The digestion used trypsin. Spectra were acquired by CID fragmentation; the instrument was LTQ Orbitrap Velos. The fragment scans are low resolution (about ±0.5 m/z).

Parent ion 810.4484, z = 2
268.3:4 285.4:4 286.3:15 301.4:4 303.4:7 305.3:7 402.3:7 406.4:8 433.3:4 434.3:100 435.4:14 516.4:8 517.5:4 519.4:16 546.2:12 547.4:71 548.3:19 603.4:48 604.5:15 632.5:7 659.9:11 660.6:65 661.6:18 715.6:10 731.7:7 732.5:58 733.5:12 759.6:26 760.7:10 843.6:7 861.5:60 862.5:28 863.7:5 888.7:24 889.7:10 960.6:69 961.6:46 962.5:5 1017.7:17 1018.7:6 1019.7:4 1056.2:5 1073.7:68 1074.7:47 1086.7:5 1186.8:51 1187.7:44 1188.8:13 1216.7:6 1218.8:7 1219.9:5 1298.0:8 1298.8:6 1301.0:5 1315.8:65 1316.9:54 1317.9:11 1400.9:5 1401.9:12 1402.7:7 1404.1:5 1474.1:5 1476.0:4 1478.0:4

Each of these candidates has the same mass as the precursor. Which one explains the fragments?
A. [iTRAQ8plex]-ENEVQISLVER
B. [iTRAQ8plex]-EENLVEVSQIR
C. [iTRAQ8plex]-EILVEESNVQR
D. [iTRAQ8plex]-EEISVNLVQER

[iTRAQ8plex]-EILVEESNVQR, option C. Matches among the b and y ions: 7 for A, 6 for B, 17 for C and 5 for D.

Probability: 0.99
Annotated peaks: 285.4 -> y2-H2O, 286.3 -> y2-NH3, 303.4 -> y2, 402.3 -> y3, 406.4 -> a1, 434.3 -> b1, 435.4 -> b1 iso1, 516.4 -> y4, 519.4 -> a2, 547.4 -> b2, 548.3 -> b2 iso1, 603.4 -> y5, 604.5 -> y5 iso1, 632.5 -> a3, 660.6 -> b3, 661.6 -> b3 iso1, 731.7 -> a4, 732.5 -> y6, 733.5 -> y6 iso1, 759.6 -> b4, 760.7 -> b4 iso1, 843.6 -> y7-H2O, 861.5 -> y7, 862.5 -> y7 iso1, 888.7 -> b5, 889.7 -> b5 iso1, 960.6 -> y8, 961.6 -> y8 iso1, 1017.7 -> b6, 1018.7 -> b6 iso1, 1073.7 -> y9, 1074.7 -> y9 iso1, 1086.7 -> b7-H2O, 1186.8 -> y10, 1187.7 -> y10 iso1, 1218.8 -> b8, 1219.9 -> b8 iso1, 1317.9 -> b9